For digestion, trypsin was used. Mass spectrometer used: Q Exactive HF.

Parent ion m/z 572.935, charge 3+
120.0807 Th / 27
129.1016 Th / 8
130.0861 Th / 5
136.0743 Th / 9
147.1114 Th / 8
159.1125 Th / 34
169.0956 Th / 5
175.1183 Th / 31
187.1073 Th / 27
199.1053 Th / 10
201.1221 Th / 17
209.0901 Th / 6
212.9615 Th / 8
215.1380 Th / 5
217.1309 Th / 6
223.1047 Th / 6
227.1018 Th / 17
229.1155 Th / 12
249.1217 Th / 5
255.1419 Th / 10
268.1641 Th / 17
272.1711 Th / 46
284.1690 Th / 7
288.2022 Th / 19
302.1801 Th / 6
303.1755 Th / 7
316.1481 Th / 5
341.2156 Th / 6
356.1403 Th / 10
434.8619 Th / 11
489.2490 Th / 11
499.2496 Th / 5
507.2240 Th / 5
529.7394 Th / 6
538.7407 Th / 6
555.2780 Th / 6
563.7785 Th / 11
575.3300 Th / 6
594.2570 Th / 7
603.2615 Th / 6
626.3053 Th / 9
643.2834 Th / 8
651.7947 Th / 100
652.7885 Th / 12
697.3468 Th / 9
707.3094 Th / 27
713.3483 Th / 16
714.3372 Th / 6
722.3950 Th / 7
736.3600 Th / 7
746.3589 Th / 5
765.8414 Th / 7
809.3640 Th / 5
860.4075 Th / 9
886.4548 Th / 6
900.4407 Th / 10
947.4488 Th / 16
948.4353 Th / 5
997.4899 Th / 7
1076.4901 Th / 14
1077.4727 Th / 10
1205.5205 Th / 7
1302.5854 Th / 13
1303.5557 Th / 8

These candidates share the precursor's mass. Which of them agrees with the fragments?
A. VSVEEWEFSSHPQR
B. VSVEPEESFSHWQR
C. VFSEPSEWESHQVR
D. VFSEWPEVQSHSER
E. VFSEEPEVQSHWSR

Option B: VSVEPEESFSHWQR.

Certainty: 99%
Assigned peaks: y1 (175.12); y2 (303.18); y3 (489.25); y4 (626.31); y5 (713.35); y6 (860.41); y7 (947.45); y8 (1076.49); y8++ (538.74); y9 (1205.52); y9++ (603.26); y10 (1302.59); y10++ (651.79); y12++ (765.84); y13++ (809.36); b2 (187.11); y8-H2O++ (529.74); y9-H2O++ (594.26); y10-NH3++ (643.28); y11-H2O++ (707.31); b2-H2O (169.10); b3-H2O (268.16); a2 (159.11); EP-CO internal (199.11); VE-CO internal (201.12); EP-H2O internal (209.09); EP internal (227.10); VE internal (229.12); SVE internal (316.15); EPE internal (356.14); imm F (120.08)